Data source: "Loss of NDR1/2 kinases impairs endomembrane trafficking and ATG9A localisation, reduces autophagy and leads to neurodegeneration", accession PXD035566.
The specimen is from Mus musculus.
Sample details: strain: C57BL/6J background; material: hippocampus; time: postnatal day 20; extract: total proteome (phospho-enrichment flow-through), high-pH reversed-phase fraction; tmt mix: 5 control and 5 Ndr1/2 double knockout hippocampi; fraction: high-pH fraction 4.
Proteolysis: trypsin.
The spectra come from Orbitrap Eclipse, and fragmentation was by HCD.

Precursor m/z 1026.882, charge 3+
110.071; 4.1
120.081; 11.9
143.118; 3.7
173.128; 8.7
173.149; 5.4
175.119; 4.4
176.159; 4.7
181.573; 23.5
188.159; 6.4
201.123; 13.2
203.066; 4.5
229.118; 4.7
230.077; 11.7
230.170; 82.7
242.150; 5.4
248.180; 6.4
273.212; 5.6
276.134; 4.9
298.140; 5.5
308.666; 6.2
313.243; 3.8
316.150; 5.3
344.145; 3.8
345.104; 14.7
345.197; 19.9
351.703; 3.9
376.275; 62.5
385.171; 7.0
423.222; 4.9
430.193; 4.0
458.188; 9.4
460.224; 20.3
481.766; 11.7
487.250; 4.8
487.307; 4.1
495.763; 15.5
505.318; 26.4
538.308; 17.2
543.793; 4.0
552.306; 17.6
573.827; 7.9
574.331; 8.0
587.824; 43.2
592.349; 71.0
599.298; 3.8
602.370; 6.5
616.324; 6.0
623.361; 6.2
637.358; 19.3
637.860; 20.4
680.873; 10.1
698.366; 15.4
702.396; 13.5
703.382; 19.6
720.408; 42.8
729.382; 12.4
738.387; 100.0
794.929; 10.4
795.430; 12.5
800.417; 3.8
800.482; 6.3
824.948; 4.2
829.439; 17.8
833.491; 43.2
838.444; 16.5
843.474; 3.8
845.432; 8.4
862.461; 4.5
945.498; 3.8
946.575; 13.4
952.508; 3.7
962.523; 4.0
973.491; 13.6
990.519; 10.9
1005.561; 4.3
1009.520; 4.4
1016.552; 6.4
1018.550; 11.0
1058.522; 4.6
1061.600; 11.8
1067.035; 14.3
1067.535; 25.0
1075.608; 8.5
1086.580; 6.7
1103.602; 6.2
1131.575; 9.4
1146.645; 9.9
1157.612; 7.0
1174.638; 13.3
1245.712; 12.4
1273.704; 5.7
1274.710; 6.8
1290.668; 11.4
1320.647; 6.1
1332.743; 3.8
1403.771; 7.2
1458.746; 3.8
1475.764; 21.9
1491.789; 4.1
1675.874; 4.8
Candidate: (+229.16)-DDRVFQLAVSDLSLNDDILQSEK(+229.16) (confidence 99%)
Elemental formula: C128[13C]8H222N32[15N]2O46 | Explained intensity: 84% | Protein: Glutamate receptor ionotropic, delta-1 (Grid1, Q61627) | Position in protein: 37-59 | Protein's organism: Mus musculus | Residues the ladder does not order: V4-F5, N15-D16
Identified fragments: 120.081 imm. F; 173.128 internal LS-CO; 201.123 internal LS; 203.066 internal SD; 229.118 internal DL; 230.077 internal ND; 230.170 tag ion; 242.150 internal QL; 276.134 internal FQ; 298.140 internal SDL-H2O; 308.666 b3++; 316.150 internal SDL; 344.145 internal DDI; 345.104 internal NDD; 345.197 b1+; 351.703 y4-H2O++; 376.275 y1+; 423.222 b5-NH3++; 430.193 internal SLND; 458.188 internal LNDD; 460.224 b2+; 487.250 b6-NH3++; 487.307 y2-H2O+; 495.763 b6++; 505.318 y2+; 543.793 b7-NH3++; 552.306 b7++; 587.824 b8++; 592.349 y3+; 599.298 b3-NH3+; 616.324 b3+; 637.358 b9++; 637.860 b9++ M+1; 680.873 b10++; 698.366 b4-NH3+; 702.396 y4-H2O+; 703.382 y4-NH3+; 720.408 y4+; 729.382 b11-H2O++; 738.387 b11++; 794.929 b12++; 795.430 b12++ M+1; 829.439 b13-H2O++; 833.491 y5+; 838.444 b13++; 845.432 b5-NH3+; 862.461 b5+; 946.575 y6+; 962.523 a6+; 973.491 b6-NH3+; 990.519 b6+; 1009.520 b16++; 1058.522 b17-NH3++; 1061.600 y7+; 1067.035 b17++; 1067.535 b17++ M+1; 1075.608 a7+; 1086.580 b7-NH3+; 1103.602 b7+; 1146.645 a8+; 1157.612 b8-NH3+; 1174.638 b8+; 1245.712 a9+; 1273.704 b9+; 1274.710 b9+ M+1; 1290.668 y9+; 1458.746 b11-NH3+; 1475.764 b11+; 1675.874 b13+